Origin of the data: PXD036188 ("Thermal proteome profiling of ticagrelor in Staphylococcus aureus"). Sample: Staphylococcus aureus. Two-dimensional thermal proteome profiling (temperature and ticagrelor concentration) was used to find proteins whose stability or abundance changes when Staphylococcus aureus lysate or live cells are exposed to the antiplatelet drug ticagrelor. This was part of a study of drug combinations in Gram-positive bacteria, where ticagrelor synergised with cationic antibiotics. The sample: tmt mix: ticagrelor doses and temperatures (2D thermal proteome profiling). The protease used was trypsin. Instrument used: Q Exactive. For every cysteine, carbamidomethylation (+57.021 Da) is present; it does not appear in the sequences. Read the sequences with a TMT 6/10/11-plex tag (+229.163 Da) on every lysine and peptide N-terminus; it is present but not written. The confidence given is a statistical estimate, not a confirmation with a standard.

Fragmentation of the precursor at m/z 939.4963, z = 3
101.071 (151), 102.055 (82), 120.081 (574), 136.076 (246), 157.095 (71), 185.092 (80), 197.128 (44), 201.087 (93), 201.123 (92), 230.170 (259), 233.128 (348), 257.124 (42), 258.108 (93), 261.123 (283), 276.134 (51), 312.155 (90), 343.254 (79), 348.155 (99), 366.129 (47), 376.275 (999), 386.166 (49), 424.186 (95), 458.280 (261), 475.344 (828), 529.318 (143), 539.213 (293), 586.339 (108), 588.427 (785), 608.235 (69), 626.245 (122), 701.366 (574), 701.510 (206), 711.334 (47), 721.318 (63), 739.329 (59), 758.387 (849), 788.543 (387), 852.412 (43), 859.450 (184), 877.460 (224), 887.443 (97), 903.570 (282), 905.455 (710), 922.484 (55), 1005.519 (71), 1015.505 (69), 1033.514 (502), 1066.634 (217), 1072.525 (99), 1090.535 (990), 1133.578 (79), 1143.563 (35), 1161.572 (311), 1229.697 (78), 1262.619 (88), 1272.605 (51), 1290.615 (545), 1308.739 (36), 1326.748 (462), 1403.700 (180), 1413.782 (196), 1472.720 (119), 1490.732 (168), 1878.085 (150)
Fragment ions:
- y1 +K, 376.275
- y2 +V, 475.344
- y3 +L, 588.427
- y4 +L, 701.510
- y5 +S, 788.543
- y6 +D, 903.570
- y7 +Y, 1066.634
- y8 +Y, 1229.697
- y9 +P, 1326.748
- y10 +S, 1413.782
- b1 +L, 343.254
- b2 +D, 458.280
- b3 +A, 529.318
- b4 +G, 586.339
- b5 +D, 701.366
- b6 +G, 758.387
- b7 +F, 905.455
- b8 +Q, 1033.514
- b9 +G, 1090.535
- b10 +A, 1161.572
- b11 +E, 1290.615
- b12 +I, 1403.700
- b13 +S, 1490.732
- y9-H2O, 1308.739
- b7-H2O, 887.443
- b8-H2O, 1015.505
- b9-H2O, 1072.525
- b10-H2O, 1143.563
- b11-H2O, 1272.605
- b13-H2O, 1472.720
- a7, 877.460
- a8, 1005.519
- a10, 1133.578
- a11, 1262.619
- int SP, 185.092
- int AE, 201.087
- int IS, 201.123
- int PY-CO, 233.128
- int QGA, 257.124
- int GAE, 258.108
- int PY, 261.123
- int FQ, 276.134
- int SPY, 348.155
- int YDS, 366.129
- int QGAE, 386.166
- int PYY, 424.186
- int PYYD, 539.213
- int PYYDS, 626.245
- int PYYDSL, 739.329
- imm(Q), 101.071
- imm(E), 102.055
- imm(F), 120.081
- imm(Y), 136.076
- cleaved tag, 230.170
Top candidate: LDAGDGFQGAEISPYYDSLLVK
Certainty: confident
Other candidates: none found
Modified residues: only the fixed ones
Formula: C123[13C]8H200N26[15N]2O40
Monoisotopic mass: 2815.4686 Da
Precursor mass error: -0.5 ppm
Matched intensity: 94%
Bond coverage: 21 of 21
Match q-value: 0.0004
Organism: Staphylococcus aureus
Order not fixed by the main ion series: none